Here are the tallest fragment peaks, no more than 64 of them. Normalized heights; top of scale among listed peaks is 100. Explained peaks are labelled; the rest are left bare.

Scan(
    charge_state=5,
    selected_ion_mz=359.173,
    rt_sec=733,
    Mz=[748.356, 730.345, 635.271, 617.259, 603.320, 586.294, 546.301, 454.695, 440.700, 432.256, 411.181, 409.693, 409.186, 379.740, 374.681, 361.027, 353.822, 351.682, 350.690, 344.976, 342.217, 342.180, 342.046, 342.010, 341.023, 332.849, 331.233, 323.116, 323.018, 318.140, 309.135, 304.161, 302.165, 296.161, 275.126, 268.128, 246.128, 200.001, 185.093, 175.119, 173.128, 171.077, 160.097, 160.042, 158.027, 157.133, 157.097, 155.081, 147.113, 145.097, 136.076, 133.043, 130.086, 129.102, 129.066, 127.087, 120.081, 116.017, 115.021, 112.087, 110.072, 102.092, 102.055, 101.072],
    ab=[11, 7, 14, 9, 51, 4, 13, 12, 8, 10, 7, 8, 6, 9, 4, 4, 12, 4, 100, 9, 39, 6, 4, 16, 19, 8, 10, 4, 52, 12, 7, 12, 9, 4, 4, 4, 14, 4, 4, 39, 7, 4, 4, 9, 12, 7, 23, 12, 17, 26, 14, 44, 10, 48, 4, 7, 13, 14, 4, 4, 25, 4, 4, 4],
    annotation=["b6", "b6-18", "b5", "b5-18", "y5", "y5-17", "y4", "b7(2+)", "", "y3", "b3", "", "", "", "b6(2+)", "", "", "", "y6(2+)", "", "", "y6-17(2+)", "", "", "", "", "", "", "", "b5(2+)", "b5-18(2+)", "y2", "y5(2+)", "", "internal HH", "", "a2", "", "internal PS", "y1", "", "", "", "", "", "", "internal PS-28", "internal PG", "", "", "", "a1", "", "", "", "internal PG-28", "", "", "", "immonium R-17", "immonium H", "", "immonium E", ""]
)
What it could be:
* C(+57.02)LHHSIC(+57.02)PSPGNKER [99%]
Modifications: carbamidomethylation on C1 and carbamidomethylation on C7
Elemental formula: C73H118N26O23S2
Monoisotopic mass: 1790.8305 Da
Cleavages seen: 10 of 14

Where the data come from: Sample: Homo sapiens. Conditions of this sample: material: ejaculated spermatozoa. Proteolysis: trypsin. Fragmentation: HCD.